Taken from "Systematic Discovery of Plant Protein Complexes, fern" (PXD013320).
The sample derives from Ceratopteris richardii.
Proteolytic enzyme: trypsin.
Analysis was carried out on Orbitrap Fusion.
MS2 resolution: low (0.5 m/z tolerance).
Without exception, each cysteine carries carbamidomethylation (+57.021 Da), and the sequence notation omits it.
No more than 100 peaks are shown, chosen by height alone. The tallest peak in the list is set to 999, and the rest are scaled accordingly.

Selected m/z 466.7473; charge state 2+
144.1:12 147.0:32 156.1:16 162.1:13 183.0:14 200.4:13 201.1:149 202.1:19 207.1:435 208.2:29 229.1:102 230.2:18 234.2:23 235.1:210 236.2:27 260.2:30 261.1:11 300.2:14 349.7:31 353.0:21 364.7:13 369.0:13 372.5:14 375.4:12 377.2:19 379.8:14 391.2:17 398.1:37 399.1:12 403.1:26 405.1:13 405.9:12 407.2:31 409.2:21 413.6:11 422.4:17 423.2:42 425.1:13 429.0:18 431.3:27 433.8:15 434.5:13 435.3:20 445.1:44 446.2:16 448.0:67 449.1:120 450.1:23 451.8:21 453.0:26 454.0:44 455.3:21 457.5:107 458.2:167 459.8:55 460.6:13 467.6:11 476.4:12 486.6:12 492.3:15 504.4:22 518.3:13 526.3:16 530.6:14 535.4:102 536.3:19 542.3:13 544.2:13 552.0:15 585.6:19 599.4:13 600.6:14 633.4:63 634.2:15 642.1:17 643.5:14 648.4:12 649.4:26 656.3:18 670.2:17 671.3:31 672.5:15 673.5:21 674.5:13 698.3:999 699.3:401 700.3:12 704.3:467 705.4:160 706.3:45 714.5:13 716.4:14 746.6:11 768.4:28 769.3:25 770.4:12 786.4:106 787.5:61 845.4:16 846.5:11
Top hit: SFYQFLK
Estimated probability: 0.99
Alternatives: n/a
PTMs: none
Formula: C47H65N9O11
Precursor mass error: -0.3 ppm
Bond coverage: 6 of 6
Taxon: Ceratopteris richardii
Marked peaks: y5 698.3, a2 207.1, y5 isotope 699.3, b2 235.1, prec-H2O++ 457.5, b6 786.4, y4 535.4, b6 isotope 787.5, y6++ 423.2, b3 398.1, y1 147.0, y3 407.2, y5++ 349.7, y2 260.2, b6-H2O 768.4, y4 isotope 536.3, b3 isotope 399.1